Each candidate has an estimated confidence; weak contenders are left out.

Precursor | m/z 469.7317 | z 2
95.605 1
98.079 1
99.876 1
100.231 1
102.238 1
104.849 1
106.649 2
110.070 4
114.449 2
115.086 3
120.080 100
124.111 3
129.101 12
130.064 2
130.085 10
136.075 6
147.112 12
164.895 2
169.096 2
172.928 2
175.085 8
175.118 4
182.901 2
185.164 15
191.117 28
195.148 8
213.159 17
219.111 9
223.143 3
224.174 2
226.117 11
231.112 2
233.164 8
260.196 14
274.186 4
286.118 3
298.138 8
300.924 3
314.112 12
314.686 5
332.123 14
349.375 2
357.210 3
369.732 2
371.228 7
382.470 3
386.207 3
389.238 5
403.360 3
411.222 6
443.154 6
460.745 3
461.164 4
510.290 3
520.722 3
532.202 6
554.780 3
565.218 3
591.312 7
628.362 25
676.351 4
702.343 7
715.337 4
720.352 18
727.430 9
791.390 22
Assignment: FAEW(ox)ELK
Certainty: 0.90
Not ruled out: none
Modified residues: oxidation on W4; Formula: C45H63N9O13; Theoretical neutral mass: 937.4545 Da; Precursor mass error: -6.1 ppm; Backbone bonds with an ion: 6 of 6; Source protein: Proline--tRNA ligase (proS, A5FA31); Protein's organism: Flavobacterium johnsoniae; Precursor neutral mass: 937.449 Da; Residues the ladder does not order: none
Annotation: imm F = 120.08, y1-H2O = 129.10, y1-NH3 = 130.09, y1 = 147.11, a2 = 191.12, b2 = 219.11, y2 = 260.20, internal EW(ox)-H2O = 314.11, internal EW(ox) = 332.12, y3-H2O = 371.23, y3 = 389.24, internal EW(ox)E-H2O = 443.15, internal EW(ox)E = 461.16, internal AEW(ox)E = 532.20, y4 = 591.31, y5-H2O = 702.34, y5 = 720.35, y6 = 791.39

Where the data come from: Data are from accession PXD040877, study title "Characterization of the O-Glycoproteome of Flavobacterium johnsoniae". The sample originates from Flavobacterium johnsoniae UW101. Proteolysis: trypsin. The peptides were measured on Orbitrap Fusion Lumos.